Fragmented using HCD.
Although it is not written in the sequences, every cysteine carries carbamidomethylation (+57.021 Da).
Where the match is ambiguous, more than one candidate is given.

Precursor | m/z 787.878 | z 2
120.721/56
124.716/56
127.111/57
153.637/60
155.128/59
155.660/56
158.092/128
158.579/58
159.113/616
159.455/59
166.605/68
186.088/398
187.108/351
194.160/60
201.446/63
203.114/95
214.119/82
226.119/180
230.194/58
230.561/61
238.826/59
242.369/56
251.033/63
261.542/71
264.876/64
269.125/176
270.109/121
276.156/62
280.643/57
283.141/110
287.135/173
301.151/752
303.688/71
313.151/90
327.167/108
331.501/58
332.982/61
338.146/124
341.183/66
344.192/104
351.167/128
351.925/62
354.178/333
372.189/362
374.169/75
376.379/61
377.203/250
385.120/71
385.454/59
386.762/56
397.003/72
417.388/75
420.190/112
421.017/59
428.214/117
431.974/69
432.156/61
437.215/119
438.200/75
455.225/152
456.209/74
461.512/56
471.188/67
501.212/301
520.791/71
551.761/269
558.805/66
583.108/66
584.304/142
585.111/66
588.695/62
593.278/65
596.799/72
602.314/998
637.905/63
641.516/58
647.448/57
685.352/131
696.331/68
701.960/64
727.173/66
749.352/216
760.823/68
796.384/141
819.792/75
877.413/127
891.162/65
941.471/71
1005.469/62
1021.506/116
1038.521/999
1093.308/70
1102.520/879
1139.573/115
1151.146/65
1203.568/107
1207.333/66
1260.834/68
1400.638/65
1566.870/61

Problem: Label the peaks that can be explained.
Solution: 276.156: y2 +EK, 377.203: y3 +T, 602.314: y5 +PQ, 749.352: y6 +M[+15.9949], 877.413: y7 +Q, 1005.469: y8 +Q, 1102.520: y9 +P, 551.761: y9 2+, 1203.568: y10 +T, 187.108: b2 +SV, 301.151: b3 +N, 372.189: b4 +A, 584.304: y5-H2O, 685.352: y6-CH4SO, 941.471: y8-CH4SO, 1038.521: y9-CH4SO, 1139.573: y10-CH4SO, 593.278: y10-H2O 2+, 283.141: b3-H2O, 354.178: b4-H2O, 455.225: b5-H2O, 456.209: b5-NH3, 159.113: a2, 344.192: a4, 158.092: int. NA-CO, 186.088: int. NA, 214.119: int. VN, 226.119: int. PQ, 269.125: int. NAT-H2O, 287.135: int. NAT, 327.167: int. TPQ, 501.212: int. PQQM[+15.9949]

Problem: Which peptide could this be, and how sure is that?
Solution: SVNATPQQM[+15.9949]PQTEK, probability 99%

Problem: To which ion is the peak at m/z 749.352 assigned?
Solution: Peak at m/z 749.352, assigned y6: the last 6 residues (MPQTEK), charge 1+.

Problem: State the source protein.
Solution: Presequence protease, mitochondrial (PITRM1, Q5JRX3), residues 781 to 794.

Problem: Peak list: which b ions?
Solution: b2, b3 and b4.